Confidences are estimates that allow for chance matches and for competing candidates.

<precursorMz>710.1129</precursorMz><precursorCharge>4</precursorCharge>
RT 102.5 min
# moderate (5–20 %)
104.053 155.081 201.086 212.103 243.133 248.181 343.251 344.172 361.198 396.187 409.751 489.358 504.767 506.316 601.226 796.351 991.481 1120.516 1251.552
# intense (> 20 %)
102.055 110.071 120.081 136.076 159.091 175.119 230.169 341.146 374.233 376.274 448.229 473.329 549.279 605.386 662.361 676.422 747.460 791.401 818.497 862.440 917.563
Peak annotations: y1 +R at 175.119 | y2 +W at 361.198 | y3 +S at 448.229 | y4 +T at 549.279 | y5 +L at 662.361 | y6 +E at 791.401 | y7 +A at 862.440 | y8 +E at 991.481 | y9 +E at 1120.516 | y10 +M at 1251.552 | y14^2 at 796.351 | b1 +[TMT6plex]-L at 343.251 | b2 +Y at 506.316 | b3 +V at 605.386 | b4 +A at 676.422 | b5 +A at 747.460 | b6 +A at 818.497 | b7 +V at 917.563 | y2-NH3 at 344.172 | internal-PG at 155.081 | internal-EA at 201.086 | internal-PGG at 212.103 | internal-IE at 243.133 | internal-PGGE at 341.146 | internal-PGGEME at 601.226 | Imm-E at 102.055 | Imm-M at 104.053 | Imm-Y at 136.076 | Imm-W at 159.091 | tag ion at 230.169
Assignment: [TMT6plex]-LYVAAAVIESPGGEMEEAELTSWR (99%)
Modified residues: a TMT 6/10/11-plex tag on the N-terminus | Elemental formula: C123[13C]4H198N29[15N]O41S | Share of listed intensity explained: 79% | Bonds covered: 18 of 23 | Precursor neutral mass: 2836.422 Da | Residues whose order the peaks leave open: I8-S10, P11-E14

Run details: The sample analysed here came from Bos taurus. Recorded for this sample: strain: Holstein; material: blood plasma. The enzyme used for digestion was trypsin. Data were collected on Q Exactive Plus.